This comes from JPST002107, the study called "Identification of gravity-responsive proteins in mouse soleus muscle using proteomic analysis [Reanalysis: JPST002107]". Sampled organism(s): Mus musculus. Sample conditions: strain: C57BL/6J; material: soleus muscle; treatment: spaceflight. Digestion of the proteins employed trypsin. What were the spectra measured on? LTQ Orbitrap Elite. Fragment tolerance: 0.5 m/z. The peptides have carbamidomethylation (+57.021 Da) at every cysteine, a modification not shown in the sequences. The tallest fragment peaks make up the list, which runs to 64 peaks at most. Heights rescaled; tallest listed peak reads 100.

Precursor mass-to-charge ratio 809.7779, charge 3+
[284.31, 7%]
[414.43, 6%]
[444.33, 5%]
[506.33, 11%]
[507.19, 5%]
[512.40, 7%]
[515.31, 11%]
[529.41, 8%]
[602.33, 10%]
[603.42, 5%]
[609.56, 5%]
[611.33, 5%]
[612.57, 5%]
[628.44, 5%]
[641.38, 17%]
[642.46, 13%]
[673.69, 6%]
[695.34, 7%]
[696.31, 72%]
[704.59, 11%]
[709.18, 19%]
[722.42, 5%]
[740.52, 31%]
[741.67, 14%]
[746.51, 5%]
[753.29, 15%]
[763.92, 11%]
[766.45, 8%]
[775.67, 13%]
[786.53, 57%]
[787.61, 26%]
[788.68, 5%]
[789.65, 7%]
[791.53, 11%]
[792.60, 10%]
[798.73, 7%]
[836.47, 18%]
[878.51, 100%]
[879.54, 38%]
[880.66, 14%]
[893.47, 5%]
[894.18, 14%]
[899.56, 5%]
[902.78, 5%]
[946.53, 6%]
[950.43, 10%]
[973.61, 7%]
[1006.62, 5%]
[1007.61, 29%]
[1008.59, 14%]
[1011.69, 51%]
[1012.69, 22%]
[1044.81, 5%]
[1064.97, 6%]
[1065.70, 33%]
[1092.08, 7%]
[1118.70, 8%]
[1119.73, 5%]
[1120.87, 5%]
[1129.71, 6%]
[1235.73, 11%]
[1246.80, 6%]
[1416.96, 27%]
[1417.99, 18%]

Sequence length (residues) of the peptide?
It contains 22 residues.

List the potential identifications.
GLKDDLFLAAKEDPKPSQEVVK (99%)

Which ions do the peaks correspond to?
414.43: b4 | 506.33: y9^2+ | 512.40: b5-17 | 529.41: b5 | 602.33: y5 | 603.42: y5 isotope | 628.44: y11^2+ | 709.18: b13^2+ | 753.29: y20^3+ | 786.53: y7 | 787.61: y7 isotope | 789.65: b7 | 893.47: y16^2+ | 902.78: b8 | 950.43: y17^2+ | 973.61: b9 | 1007.61: y18^2+ | 1011.69: y9 | 1012.69: y9 isotope | 1044.81: b10 | 1416.96: b13 | 1417.99: b13 isotope

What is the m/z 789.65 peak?
The ion at m/z 789.65 is b7, corresponding to the first 7 residues (GLKDDLF), charge 1+.

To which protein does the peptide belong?
Histone-lysine N-methyltransferase Smyd1 (Smyd1, P97443), residues 282 to 303.

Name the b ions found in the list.
b4, b5, b7, b8, b9, b10 and b13.